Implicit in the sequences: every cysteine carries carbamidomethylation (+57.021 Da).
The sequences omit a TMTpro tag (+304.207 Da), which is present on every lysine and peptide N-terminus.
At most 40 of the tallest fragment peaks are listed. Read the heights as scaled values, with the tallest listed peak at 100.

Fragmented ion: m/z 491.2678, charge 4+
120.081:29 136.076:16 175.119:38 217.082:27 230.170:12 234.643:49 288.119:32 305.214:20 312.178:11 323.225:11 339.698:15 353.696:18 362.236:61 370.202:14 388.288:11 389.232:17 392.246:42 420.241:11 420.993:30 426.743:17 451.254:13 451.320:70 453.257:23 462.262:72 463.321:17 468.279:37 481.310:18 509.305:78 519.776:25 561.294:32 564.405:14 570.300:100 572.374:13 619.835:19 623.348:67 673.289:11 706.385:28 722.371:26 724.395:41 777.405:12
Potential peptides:
#1 GFNTVTDAIGVDHRR	firm
Modified residues: only the fixed ones
Chemical formula: C78[13C]7H137N25[15N]2O26
Precursor mass error: +0.9 ppm
Explained intensity: 72%
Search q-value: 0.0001
Protein's organism: Mus musculus
Peak labels: 570.300 -> y10^2, 509.305 -> b2, 462.262 -> y8^2, 623.348 -> b3, 362.236 -> b1, 234.643 -> y3^2, 724.395 -> b4, 175.119 -> y1, 468.279 -> y3, 288.119 -> TDA internal, 561.294 -> y10-H2O^2, 120.081 -> F immonium, 706.385 -> b4-H2O, 217.082 -> TD internal, 722.371 -> y6-NH3, 519.776 -> y9^2, 453.257 -> y8-H2O^2, 305.214 -> whole tag, 619.835 -> y11^2, 481.310 -> a2, 426.743 -> y7^2, 370.202 -> y6^2, 451.254 -> y3-NH3

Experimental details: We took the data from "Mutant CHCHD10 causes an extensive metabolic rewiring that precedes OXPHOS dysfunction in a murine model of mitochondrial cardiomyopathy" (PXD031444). Organism(s): Mus musculus. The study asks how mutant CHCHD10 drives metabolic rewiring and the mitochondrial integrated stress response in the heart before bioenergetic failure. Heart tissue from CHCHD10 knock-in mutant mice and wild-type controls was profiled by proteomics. Sample details: material: heart. Digest: trypsin. MS/MS on Orbitrap Fusion Lumos, fragmentation by HCD.